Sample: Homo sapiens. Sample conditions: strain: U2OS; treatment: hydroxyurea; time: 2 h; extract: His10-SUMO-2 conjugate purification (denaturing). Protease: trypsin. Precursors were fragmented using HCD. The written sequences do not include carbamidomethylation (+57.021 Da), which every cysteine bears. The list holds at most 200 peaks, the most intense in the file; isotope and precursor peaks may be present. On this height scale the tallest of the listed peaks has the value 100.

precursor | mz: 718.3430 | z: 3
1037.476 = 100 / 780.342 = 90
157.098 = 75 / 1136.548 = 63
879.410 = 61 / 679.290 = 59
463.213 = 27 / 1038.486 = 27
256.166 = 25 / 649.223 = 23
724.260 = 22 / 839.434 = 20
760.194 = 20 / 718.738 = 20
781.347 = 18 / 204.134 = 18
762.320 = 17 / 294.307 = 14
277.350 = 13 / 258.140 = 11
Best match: (+43.01)-LVSTDTEDIVSAVTSEGSDGK (90%)
Modifications: carbamylation on the N-terminus | Molecular formula: C87H145N23O40 | Monoisotopic mass: 2152.0019 Da | Intensity explained: 80% | From protein: Zinc finger protein 827 (ZNF827, Q17R98) | Position in protein: 871-891 | Protein's organism: Homo sapiens | Precursor neutral mass: 2152.007 Da | Order not fixed by the main ion series: S3-I9, S11-A12, S15-E16, G17-D19, G20-K21
Assigned peaks: y2 +GK = 204.134, y5 +GSD = 463.213, y7 +SE = 679.290, y8 +T = 780.342, y9 +V = 879.410, y11 +SA = 1037.476, y12 +V = 1136.548, b1 +(+43.01)-L = 157.098, b2 +V = 256.166, y8-18 = 762.320, y8 13C = 781.347, y11 13C = 1038.486